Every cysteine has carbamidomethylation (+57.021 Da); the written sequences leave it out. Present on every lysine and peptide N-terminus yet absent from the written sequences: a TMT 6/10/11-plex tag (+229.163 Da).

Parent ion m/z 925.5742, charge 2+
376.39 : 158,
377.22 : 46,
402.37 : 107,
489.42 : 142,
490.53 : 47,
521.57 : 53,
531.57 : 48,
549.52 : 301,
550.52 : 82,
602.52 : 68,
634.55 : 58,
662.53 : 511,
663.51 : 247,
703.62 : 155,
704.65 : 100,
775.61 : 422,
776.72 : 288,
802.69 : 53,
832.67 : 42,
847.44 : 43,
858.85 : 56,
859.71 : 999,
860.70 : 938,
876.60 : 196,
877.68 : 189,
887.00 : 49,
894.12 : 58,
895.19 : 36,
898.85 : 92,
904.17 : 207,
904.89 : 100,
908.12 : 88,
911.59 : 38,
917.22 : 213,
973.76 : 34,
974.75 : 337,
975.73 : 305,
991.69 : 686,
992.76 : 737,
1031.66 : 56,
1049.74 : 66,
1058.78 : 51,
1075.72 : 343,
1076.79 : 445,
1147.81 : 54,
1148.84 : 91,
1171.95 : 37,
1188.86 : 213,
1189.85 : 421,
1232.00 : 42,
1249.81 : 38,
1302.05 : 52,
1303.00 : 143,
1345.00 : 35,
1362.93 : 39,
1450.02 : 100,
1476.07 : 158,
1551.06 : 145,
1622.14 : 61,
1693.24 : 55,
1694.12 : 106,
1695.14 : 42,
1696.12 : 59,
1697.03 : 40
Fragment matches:
376.39: y1 +K
489.42: y2 +L
602.52: y3 +L
703.62: y4 +T
802.69: y5 +V
859.71: y6 +G
974.75: y7 +N[Deamidated]
1075.72: y8 +T
1188.86: y9 +I
1302.05: y10 +I
402.37: b2 +AT
549.52: b3 +F
662.53: b4 +I
775.61: b5 +I
876.60: b6 +T
991.69: b7 +N[Deamidated]
1147.81: b9 +GV
1058.78: y8-NH3
1171.95: y9-NH3
531.57: b3-H2O
973.76: b7-H2O
1031.66: b8-NH3
1345.00: b11-NH3
521.57: a3
634.55: a4
377.22: y1 M+1
490.53: y2 M+1
550.52: b3 M+1
663.51: b4 M+1
Peptide call: ATFIITN[Deamidated]GVTLLK
Estimated probability: 99%
Formula: C81[13C]8H150N16[15N]2O23
Intensity explained: 50%
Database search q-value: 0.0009
Source protein: Protein unc-45 homolog B (Unc45b, Q8CGY6)
Position in protein: 455-467
Protein's organism: Mus musculus
Precursor neutral mass: 1849.134 Da
Stretches of unproven order: A1-T2

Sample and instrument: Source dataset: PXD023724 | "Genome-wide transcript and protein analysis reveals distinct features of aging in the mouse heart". Taxon: Mus musculus. Whole hearts lysed in SDS buffer, reduced/alkylated, methanol/chloroform precipitated, Lys-C/trypsin digested, TMT 10-plex labelled, basic reversed-phase fractionated into 24 fractions, LC-MS/MS on Orbitrap Fusion. Protein cleavage by trypsin. Fragmentation was carried out by CID, with Orbitrap Fusion as the instrument. Fragment masses are of low resolution, good to about 0.5 m/z.